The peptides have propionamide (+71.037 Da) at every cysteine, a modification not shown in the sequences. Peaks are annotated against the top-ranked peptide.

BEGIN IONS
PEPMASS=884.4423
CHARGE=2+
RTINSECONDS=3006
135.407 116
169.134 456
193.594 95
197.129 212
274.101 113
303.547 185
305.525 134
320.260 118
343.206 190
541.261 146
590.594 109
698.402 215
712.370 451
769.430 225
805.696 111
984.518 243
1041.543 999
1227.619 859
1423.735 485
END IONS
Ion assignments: 343.206 y3 +PAR; 698.402 y7; 769.430 y8 +A; 984.518 y11 +GSA; 1041.543 y12 +G; 1227.619 y13 +W; 1423.735 y15 +PV; 712.370 y15++; 274.101 b3 +ESG; 541.261 b6 +APV; 169.134 int(PV-CO); 197.129 int(PV)
What it could be: {"ESGAPVWGGSAAGLNAPAR": "high, 90%"}
PTMs: none
Calculated mass: 1766.8700 Da
Precursor mass error: +0.0 ppm
Backbone bonds with an ion: 8 of 18
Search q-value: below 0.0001
Protein: Protein amnionless (AMN, F1MQD9)
Protein's organism: Bos taurus
Precursor neutral mass: 1766.870 Da
Residues whose order the peaks leave open: E1-G3, P5-V6, G9-A11, G13-A16, P17-R19

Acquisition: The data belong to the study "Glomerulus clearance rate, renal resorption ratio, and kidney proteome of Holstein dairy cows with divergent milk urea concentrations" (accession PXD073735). Sample from Bos taurus. The sample: strain: German Holstein; material: kidney cortex and medulla; medium: total mixed ration, 15% crude protein. Protease: trypsin. The instrument used was Q Exactive HF.